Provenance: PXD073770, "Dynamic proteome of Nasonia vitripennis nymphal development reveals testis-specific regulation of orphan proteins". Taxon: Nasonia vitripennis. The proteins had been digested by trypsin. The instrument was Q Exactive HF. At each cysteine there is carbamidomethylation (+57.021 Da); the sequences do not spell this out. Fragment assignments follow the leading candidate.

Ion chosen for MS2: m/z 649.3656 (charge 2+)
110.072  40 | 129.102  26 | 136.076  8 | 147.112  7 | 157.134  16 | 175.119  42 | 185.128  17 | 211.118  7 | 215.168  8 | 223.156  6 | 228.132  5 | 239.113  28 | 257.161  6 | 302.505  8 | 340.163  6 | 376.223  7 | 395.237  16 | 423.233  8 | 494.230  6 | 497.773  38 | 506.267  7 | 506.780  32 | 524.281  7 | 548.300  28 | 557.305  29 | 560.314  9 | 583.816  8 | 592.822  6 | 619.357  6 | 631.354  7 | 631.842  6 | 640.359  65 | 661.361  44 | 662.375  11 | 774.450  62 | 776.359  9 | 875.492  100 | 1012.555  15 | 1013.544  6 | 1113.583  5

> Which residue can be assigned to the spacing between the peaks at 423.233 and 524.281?
The spacing of 101.048 matches threonine (T), whose residue mass is 101.048.

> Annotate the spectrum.
875.492 is y8; 640.359 is p-H2O++; 774.450 is y7; 661.361 is y6; 175.119 is y1; 110.072 is imm(H); 497.773 is y9-H2O++; 506.780 is y9++; 557.305 is y10++; 239.113 is TH internal; 548.300 is y10-H2O++; 185.128 is b2; 157.134 is a2; 395.237 is a4; 1012.555 is y9; 560.314 is y5; 423.233 is b4; 583.816 is y11-H2O++; 211.118 is TH-CO internal; 524.281 is b5; 506.267 is b5-H2O; 340.163 is THT internal; 592.822 is y11++; 619.357 is b6-H2O

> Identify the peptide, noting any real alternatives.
{"LATHTLTSVAQR": "99%"}

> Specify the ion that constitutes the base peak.
Ion y8 is the peak at m/z 875.492: the last 8 residues (TLTSVAQR), charge 1+.

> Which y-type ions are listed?
y1, y5, y6, y7, y8, y9, y10 and y11.

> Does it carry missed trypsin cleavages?
None present.